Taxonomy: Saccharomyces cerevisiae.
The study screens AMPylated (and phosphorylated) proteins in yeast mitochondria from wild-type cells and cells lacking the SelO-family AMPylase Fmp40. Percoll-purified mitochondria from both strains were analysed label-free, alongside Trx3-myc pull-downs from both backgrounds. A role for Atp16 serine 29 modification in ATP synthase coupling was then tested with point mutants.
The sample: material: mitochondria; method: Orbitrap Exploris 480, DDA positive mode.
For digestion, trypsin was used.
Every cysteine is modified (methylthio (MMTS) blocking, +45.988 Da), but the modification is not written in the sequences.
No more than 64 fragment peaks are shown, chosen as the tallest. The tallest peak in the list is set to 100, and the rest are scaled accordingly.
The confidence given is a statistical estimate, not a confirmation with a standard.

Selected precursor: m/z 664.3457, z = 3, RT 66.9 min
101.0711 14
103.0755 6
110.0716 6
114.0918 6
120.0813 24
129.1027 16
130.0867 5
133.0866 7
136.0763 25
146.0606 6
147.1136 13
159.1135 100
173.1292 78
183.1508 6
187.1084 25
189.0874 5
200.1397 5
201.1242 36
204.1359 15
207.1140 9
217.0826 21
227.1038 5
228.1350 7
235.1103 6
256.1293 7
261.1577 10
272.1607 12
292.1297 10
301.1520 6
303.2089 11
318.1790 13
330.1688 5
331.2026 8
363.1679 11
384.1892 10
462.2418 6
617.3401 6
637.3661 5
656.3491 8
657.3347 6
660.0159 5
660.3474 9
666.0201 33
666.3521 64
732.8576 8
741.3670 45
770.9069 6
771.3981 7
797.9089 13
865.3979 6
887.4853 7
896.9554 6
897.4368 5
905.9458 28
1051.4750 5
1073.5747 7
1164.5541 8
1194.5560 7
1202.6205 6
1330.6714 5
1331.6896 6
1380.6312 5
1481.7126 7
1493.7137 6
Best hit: SIAYQVQESVFDHIINK - good, 90%
Precursor mass error: -0.4 ppm; Bond coverage: 4 of 16; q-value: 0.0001; Protein: tRNA N6-adenosine threonylcarbamoyltransferase, mitochondrial (QRI7, P43122); Observed mass: 1990.015 Da; Residues the ladder does not order: S1-I2, Y4-I15
Interpreted peaks:
147.1136  y1
261.1577  y2
201.1242  b2
272.1607  b3
129.1027  y1-H2O
130.0867  y1-NH3
656.3491  y11-H2O++
173.1292  a2
363.1679  internal-AYQ
101.0711  Imm-Q
110.0716  Imm-H
120.0813  Imm-F
136.0763  Imm-Y